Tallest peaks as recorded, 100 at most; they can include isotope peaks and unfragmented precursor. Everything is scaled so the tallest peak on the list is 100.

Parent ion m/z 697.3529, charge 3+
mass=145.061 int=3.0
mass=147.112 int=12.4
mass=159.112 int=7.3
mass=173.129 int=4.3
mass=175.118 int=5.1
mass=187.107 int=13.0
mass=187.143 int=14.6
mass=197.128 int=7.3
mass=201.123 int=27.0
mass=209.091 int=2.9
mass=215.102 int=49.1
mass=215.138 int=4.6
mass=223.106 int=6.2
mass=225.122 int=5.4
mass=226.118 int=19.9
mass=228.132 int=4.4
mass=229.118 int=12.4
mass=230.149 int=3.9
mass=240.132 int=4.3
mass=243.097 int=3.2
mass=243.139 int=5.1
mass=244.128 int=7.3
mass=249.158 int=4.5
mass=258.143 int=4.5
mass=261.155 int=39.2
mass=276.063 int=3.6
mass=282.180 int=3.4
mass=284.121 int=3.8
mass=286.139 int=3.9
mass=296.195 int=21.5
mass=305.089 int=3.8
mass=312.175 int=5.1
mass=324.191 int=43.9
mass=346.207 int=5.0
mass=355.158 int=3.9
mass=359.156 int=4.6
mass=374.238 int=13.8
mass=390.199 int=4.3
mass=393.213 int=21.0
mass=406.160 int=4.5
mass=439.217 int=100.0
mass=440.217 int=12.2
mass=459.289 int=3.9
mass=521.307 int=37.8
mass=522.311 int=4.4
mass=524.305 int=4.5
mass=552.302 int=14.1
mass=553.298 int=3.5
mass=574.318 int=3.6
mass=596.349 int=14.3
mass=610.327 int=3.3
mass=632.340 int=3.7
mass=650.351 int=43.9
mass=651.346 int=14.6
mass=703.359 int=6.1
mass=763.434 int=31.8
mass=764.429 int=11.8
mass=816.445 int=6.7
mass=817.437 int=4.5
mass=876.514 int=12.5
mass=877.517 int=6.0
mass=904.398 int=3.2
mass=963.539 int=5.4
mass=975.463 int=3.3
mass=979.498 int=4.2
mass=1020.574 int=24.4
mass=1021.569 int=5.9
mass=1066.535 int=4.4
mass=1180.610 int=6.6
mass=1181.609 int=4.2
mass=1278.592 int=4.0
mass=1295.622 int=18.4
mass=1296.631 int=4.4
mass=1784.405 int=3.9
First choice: (pyro)-QLVDLGSVDC(cam)GSLLEFLNK
Confidence: confident
Mods: cyclisation to pyroglutamate on the N-terminus and carbamidomethylation on C10 | Chemical formula: C92H148N22O31S | Monoisotopic mass: 2089.0402 Da | Precursor mass error: -1.6 ppm | Explained intensity: 76% | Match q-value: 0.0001 | Precursor neutral mass: 2089.037 Da | Residues whose order the peaks leave open: Q1-L2, G6-V8
Fragment annotation: 145.061 [internal-GS], 147.112 [y1], 159.112 [internal-SV-CO], 173.129 [internal-SL-CO], 187.107 [internal-SV], 197.128 [a2], 201.123 [internal-SL], 215.102 [internal-VD], 225.122 [b2], 228.132 [internal-LN], 229.118 [internal-DL], 240.132 [internal-LGS-H2O], 244.128 [y2-NH3], 258.143 [internal-LGS], 261.155 [y2], 276.063 [internal-DC(cam)], 286.139 [internal-DLG], 296.195 [a3], 305.089 [internal-C(cam)GS], 324.191 [b3], 359.156 [internal-GSVD], 374.238 [y3], 390.199 [internal-LEF], 439.217 [b4], 440.217 [b4 iso1], 521.307 [y4], 522.311 [y4 iso1], 524.305 [a5], 552.302 [b5], 632.340 [y5-H2O], 650.351 [y5], 763.434 [y6], 876.514 [y7], 877.517 [y7 iso1], 963.539 [y8], 1020.574 [y9], 1021.569 [y9 iso1], 1180.610 [y10], 1181.609 [y10 iso1], 1278.592 [y11-NH3], 1295.622 [y11], 1296.631 [y11 iso1]

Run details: Sample species: Trichoplax sp. H2. Conditions of this sample: material: whole animals. Protease used: trypsin. Fragmentation by HCD; spectra measured on Q Exactive.